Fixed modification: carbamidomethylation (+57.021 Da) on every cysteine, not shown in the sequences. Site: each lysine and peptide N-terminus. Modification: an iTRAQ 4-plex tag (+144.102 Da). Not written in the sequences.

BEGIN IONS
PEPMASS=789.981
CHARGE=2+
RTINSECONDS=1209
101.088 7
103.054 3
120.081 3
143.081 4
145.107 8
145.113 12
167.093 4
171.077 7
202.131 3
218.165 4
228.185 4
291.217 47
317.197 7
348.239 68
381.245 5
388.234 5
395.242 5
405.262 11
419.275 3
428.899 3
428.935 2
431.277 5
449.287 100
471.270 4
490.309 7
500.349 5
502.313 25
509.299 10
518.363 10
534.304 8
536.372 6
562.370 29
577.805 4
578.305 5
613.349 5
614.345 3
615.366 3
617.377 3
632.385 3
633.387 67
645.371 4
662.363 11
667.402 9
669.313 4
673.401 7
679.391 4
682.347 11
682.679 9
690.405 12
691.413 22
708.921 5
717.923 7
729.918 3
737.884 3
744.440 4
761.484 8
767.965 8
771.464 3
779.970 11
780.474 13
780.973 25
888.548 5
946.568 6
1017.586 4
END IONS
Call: TKDGVVEITGK 99%
Formula: C61[13C]9H123N16[15N]3O21
Bond coverage: 10 of 10
Protein: Heat shock protein beta-1 (HSPB1, P04792)
Observed mass: 1577.947 Da
Order not fixed by the main ion series: none
Interpreted peaks: a1+ at 218.165 | y1+ at 291.217 | y2+ at 348.239 | int KD at 388.234 | b5++ at 395.242 | y3-H2O+ at 431.277 | y3+ at 449.287 | b2-H2O+ at 500.349 | b7++ at 509.299 | b2+ at 518.363 | y4+ at 562.370 | b3-H2O+ at 615.366 | b3+ at 633.387 | y10++ at 667.402 | y5-H2O+ at 673.401 | b4+ at 690.405 | y5+ at 691.413 | b5-H2O+ at 771.464 | prec-H2O++ at 780.973 | b6+ at 888.548 | y8+ at 946.568 | b7+ at 1017.586

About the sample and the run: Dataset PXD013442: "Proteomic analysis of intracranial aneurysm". The sample is from Homo sapiens. Sample conditions: material: brain vessel tissue; groups in itraq mix: control and three intracranial aneurysm subgroups (pooled). Cleavage enzyme: trypsin. Acquisition details: instrument LTQ Orbitrap, fragmentation HCD.